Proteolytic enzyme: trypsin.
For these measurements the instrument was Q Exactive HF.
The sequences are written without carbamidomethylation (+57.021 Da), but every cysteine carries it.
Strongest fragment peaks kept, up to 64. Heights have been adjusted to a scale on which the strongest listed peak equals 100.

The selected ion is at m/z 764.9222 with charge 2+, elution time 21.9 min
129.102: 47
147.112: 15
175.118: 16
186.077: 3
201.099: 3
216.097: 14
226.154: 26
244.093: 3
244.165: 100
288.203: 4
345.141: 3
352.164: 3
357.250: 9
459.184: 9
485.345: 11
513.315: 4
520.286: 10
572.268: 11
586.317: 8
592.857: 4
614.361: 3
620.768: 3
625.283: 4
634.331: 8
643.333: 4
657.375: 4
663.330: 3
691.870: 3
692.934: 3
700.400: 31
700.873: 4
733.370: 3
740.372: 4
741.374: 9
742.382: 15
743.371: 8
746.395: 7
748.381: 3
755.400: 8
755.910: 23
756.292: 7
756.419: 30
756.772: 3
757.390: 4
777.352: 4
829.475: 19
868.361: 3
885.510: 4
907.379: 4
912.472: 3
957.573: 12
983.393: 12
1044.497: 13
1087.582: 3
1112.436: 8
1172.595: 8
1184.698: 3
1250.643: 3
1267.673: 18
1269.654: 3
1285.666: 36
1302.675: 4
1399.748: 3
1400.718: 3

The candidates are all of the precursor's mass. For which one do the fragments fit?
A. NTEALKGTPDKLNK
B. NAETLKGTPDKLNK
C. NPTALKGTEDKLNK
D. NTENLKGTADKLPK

Option D. Series b and y, matched ions: 8 for A, 3 for B, 4 for C and 19 for D.

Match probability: 98%
Identified fragments: 147.112 -> y1 +K, 244.165 -> y2 +P, 357.250 -> y3 +L, 485.345 -> y4 +K, 829.475 -> y8, 957.573 -> y9 +K, 1184.698 -> y11 +NL, 592.857 -> y11++, 657.375 -> y12++ +E, 216.097 -> b2 +NT, 345.141 -> b3 +E, 459.184 -> b4 +N, 572.268 -> b5 +L, 757.390 -> b7 +KG, 1044.497 -> b10 +TAD, 1172.595 -> b11 +K, 1285.666 -> b12 +L, 643.333 -> b12++, 691.870 -> b13++ +P, 129.102 -> y1-H2O, 1267.673 -> b12-H2O, 634.331 -> b12-H2O++, 755.910 -> parent-H2O++, 756.419 -> parent-NH3++, 244.093 -> int(EN)
Likely interfering peptide: KPSGASDTAVTPIQR, charge 2, m/z 764.41; its peaks: 175.118 -> y1, 226.154 -> b2, 513.315 -> y4, 614.361 -> y5, 885.510 -> y8, 1087.582 -> y10